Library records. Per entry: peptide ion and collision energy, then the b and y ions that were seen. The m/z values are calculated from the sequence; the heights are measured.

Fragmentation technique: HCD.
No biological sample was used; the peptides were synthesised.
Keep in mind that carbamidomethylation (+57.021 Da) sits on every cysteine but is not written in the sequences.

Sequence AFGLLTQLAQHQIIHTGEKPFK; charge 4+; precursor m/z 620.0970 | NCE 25
Mz: 753.758 | abundance: 100 | annotation: y20³⁺
Mz: 697.057 | abundance: 42 | annotation: y18³⁺
Mz: 659.362 | abundance: 31 | annotation: y17³⁺
Mz: 219.113 | abundance: 17 | annotation: b2
Mz: 276.134 | abundance: 14 | annotation: b3
Mz: 734.751 | abundance: 12 | annotation: y19³⁺
Mz: 389.218 | abundance: 6 | annotation: b4
Mz: 711.399 | abundance: 5 | annotation: b13²⁺
Mz: 802.781 | abundance: 5 | annotation: y21³⁺
Mz: 817.444 | abundance: 5 | annotation: y14²⁺
Mz: 873.986 | abundance: 5 | annotation: y15²⁺
Mz: 147.113 | abundance: 3 | annotation: y1
Mz: 472.253 | abundance: 3 | annotation: y8²⁺
Mz: 502.302 | abundance: 3 | annotation: b5
Mz: 988.539 | abundance: 3 | annotation: y17²⁺
Mz: 391.234 | abundance: 2 | annotation: y3
Mz: 653.686 | abundance: 2 | annotation: b18³⁺
Mz: 717.896 | abundance: 2 | annotation: y12²⁺
Mz: 781.926 | abundance: 2 | annotation: y13²⁺
Mz: 836.470 | abundance: 2 | annotation: b15²⁺
Mz: 938.015 | abundance: 2 | annotation: y16²⁺
Mz: 943.500 | abundance: 2 | annotation: y8
Mz: 1056.584 | abundance: 2 | annotation: y9

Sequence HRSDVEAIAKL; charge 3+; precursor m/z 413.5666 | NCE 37
Mz: 248.617 | abundance: 100 | annotation: b4²⁺
Mz: 795.374 | abundance: 49 | annotation: b7
Mz: 496.226 | abundance: 43 | annotation: b4
Mz: 724.337 | abundance: 42 | annotation: b6
Mz: 362.672 | abundance: 34 | annotation: b6²⁺
Mz: 398.191 | abundance: 32 | annotation: b7²⁺
Mz: 595.295 | abundance: 17 | annotation: b5
Mz: 260.197 | abundance: 16 | annotation: y2
Mz: 132.102 | abundance: 12 | annotation: y1
Mz: 298.151 | abundance: 11 | annotation: b5²⁺
Mz: 331.234 | abundance: 9 | annotation: y3
Mz: 294.167 | abundance: 5 | annotation: b2
Mz: 908.458 | abundance: 5 | annotation: b8
Mz: 147.587 | abundance: 4 | annotation: b2²⁺
Mz: 191.103 | abundance: 3 | annotation: b3²⁺
Mz: 444.318 | abundance: 2 | annotation: y4
Mz: 515.355 | abundance: 2 | annotation: y5
Mz: 979.496 | abundance: 2 | annotation: b9
Mz: 381.199 | abundance: 1 | annotation: b3

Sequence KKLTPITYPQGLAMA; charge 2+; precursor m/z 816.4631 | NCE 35
Mz: 945.577 | abundance: 100 | annotation: b8
Mz: 221.095 | abundance: 93 | annotation: y2
Mz: 471.329 | abundance: 59 | annotation: b4
Mz: 687.349 | abundance: 45 | annotation: y7
Mz: 614.358 | abundance: 41 | annotation: b11²⁺
Mz: 1227.710 | abundance: 36 | annotation: b11
Mz: 257.197 | abundance: 27 | annotation: b2
Mz: 782.513 | abundance: 27 | annotation: b7
Mz: 670.900 | abundance: 26 | annotation: b12²⁺
Mz: 681.466 | abundance: 26 | annotation: b6
Mz: 706.419 | abundance: 24 | annotation: b13²⁺
Mz: 370.281 | abundance: 17 | annotation: b3
Mz: 473.292 | abundance: 17 | annotation: b8²⁺
Mz: 292.133 | abundance: 12 | annotation: y3
Mz: 1170.688 | abundance: 11 | annotation: b10
Mz: 1340.794 | abundance: 11 | annotation: b12
Mz: 585.848 | abundance: 10 | annotation: b10²⁺
Mz: 521.818 | abundance: 9 | annotation: b9²⁺
Mz: 1411.831 | abundance: 9 | annotation: b13

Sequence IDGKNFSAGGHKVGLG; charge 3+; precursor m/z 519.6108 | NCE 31
Mz: 722.371 | abundance: 100 | annotation: y15²⁺
Mz: 664.857 | abundance: 55 | annotation: y14²⁺
Mz: 724.410 | abundance: 27 | annotation: y8
Mz: 229.118 | abundance: 25 | annotation: b2
Mz: 684.855 | abundance: 23 | annotation: b14²⁺
Mz: 362.709 | abundance: 22 | annotation: y8²⁺
Mz: 572.299 | abundance: 22 | annotation: y12²⁺
Mz: 795.447 | abundance: 17 | annotation: y9
Mz: 305.687 | abundance: 14 | annotation: y6²⁺
Mz: 398.227 | abundance: 13 | annotation: y9²⁺
Mz: 473.308 | abundance: 13 | annotation: y5
Mz: 334.198 | abundance: 12 | annotation: y7²⁺
Mz: 656.344 | abundance: 12 | annotation: b13²⁺
Mz: 515.277 | abundance: 11 | annotation: y11²⁺
Mz: 441.743 | abundance: 10 | annotation: y10²⁺
Mz: 189.123 | abundance: 9 | annotation: y2
Mz: 610.367 | abundance: 9 | annotation: y6
Mz: 636.346 | abundance: 8 | annotation: y13²⁺
Mz: 528.278 | abundance: 7 | annotation: b5
Mz: 882.479 | abundance: 7 | annotation: y10
Mz: 246.145 | abundance: 5 | annotation: y3
Mz: 675.346 | abundance: 5 | annotation: b6
Mz: 1029.548 | abundance: 5 | annotation: y11
Mz: 741.397 | abundance: 4 | annotation: b15²⁺
Mz: 1143.591 | abundance: 4 | annotation: y12